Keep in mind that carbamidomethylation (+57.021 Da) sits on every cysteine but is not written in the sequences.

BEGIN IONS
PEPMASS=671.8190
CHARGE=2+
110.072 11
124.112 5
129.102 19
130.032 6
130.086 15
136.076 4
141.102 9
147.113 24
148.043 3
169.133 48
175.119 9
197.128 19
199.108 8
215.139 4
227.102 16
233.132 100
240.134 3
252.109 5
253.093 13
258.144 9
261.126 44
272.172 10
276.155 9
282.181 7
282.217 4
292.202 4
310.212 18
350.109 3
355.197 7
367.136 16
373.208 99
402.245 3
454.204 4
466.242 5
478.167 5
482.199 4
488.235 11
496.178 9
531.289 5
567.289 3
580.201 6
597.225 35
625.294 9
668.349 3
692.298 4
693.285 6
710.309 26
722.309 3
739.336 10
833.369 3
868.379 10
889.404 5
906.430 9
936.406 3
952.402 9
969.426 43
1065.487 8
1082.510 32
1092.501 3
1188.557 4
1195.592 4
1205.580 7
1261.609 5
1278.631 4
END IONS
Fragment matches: 147.113: y1; 276.155: y2; 373.208: y3; 488.235: y4; 625.294: y5; 739.336: y6; 868.379: y7; 969.426: y8; 1082.510: y9; 1195.592: y10; 261.126: b2; 129.102: y1-H2O; 130.086: y1-NH3; 258.144: y2-H2O; 355.197: y3-H2O; 722.309: y6-NH3; 1065.487: y9-NH3; 197.128: b2-CH4SO; 310.212: b3-CH4SO; 906.430: b8-CH4SO; 233.132: a2; 199.108: int(PE-CO); 215.139: int(LT); 227.102: int(PE); 252.109: int(NH); 253.093: int(HD); 367.136: int(NHD); 482.199: int(TENH); 496.178: int(ENHD); 110.072: H immonium
Rank 1: M[Oxidation]LLTENHDPEK, very high
Modifications: oxidation on M1; Elemental formula: C56H91N15O21S; Precursor mass error: -0.0 ppm; Intensity explained: 69%; Cleavages seen: 10 of 10; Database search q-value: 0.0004; Protein: Thioredoxin domain-containing protein 5 homolog (LOC118269527, A0A9R0EKH7); Protein positions: 253-263; Observed mass: 1341.623 Da

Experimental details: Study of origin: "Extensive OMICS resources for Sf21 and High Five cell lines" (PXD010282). The study covers Spodoptera frugiperda and Trichoplusia ni. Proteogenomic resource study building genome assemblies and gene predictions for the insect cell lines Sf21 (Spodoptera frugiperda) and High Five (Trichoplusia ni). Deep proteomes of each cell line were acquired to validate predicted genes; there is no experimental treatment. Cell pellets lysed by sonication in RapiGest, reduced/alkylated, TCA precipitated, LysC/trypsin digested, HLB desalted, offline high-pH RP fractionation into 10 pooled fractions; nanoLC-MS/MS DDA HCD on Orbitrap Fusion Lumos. Recorded for this sample: strain: Sf21; material: cells; extract: tryptic peptides, high pH reversed-phase prefractionated; method: MaxQuant Andromeda peak list, HCD FTMS. Protease used: trypsin. Where isotope peaks gave a fragment's charge, it was converted to its singly charged m/z.